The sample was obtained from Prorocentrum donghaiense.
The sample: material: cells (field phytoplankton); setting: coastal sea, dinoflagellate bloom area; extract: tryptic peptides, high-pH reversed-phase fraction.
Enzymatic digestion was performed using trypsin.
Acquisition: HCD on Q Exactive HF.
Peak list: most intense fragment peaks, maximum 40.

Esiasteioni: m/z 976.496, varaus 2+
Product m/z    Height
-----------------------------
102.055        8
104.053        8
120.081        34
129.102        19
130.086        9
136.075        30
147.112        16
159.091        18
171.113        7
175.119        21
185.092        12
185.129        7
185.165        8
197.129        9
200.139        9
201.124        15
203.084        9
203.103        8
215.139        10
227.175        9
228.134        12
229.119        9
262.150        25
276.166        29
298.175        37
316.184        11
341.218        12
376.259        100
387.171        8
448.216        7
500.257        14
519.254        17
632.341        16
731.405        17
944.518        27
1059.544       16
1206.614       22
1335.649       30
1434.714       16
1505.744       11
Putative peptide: TTIMAVEFDGGVVLAADSR, probability 99%
PTMs: none | Molecular formula: C84H138N22O29S | Theoretical neutral mass: 1950.9721 Da | Cleavages seen: 14 of 18 | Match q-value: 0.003 | Source protein: proteasome endopeptidase complex (PCOR1329_LOCUS77248, A0ABN9XJ55) | Stretches of unproven order: G10-V12, A16-D17
Peak identities:
102.055  immonium E
104.053  immonium M
120.081  immonium F
171.113  internal AV
175.119  y1
185.092  b2-H2O
185.129  internal LA
197.129  internal TI-H2O
201.124  internal VE-CO
203.084  internal MA
203.103  b2
215.139  internal TI
229.119  internal VE
262.150  y2
298.175  b3-H2O
316.184  b3
448.216  y4
500.257  b5-H2O
519.254  y5
632.341  y6
731.405  y7
944.518  y10
1059.544  y11
1206.614  y12
1335.649  y13
1434.714  y14
1505.744  y15